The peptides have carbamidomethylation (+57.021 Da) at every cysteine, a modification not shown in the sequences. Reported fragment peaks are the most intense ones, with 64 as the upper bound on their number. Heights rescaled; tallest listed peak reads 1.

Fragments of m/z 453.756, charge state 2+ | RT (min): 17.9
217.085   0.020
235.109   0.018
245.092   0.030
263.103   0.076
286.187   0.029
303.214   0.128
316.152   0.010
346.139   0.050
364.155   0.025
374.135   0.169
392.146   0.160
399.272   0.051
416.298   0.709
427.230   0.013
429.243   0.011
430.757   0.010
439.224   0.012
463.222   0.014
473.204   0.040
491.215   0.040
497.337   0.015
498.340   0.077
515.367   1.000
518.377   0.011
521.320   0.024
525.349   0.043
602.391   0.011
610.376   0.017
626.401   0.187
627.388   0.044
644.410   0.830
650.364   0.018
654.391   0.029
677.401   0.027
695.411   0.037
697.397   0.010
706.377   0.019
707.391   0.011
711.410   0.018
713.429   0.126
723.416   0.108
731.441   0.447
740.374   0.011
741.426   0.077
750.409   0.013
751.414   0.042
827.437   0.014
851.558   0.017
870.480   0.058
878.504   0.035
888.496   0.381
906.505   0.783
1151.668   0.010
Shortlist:
1) (fo)-FSEVLKR, 0.85
Elemental formula: C41H67N11O12 | Theoretical neutral mass: 905.4971 Da | Share of listed intensity explained: 81% | Backbone bonds with an ion: 5 of 6 | Precursor neutral mass: 905.497 Da
Marked peaks:
235.11  a2
245.09  b2-18
263.10  b2
286.19  y2-17
303.21  y2
316.15  SEV internal
364.16  a3
374.14  b3-18
392.15  b3
399.27  y3-17
416.30  y3
463.22  a4
473.20  b4-18
491.22  b4
498.34  y4-17
515.37  y4
626.40  y5-18
627.39  y5-17
644.41  y5
713.43  y6-18
731.44  y6
906.51  prec

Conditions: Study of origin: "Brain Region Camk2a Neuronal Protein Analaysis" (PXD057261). The sample was taken from Mus musculus. Brain tissue sonicated in urea/SDS lysis buffer, lipid and nucleic acid removal, pre-clearing, enrichment of azide-labelled proteins on DBCO agarose beads, digestion, desalting; nanoElute C18 25 cm, 32 min gradient, timsTOF Pro DDA-PASEF. Experimental condition: extract: BONCAT-labelled protein enrichment (DBCO beads). The sample was digested using trypsin. Source instrument: timsTOF Pro.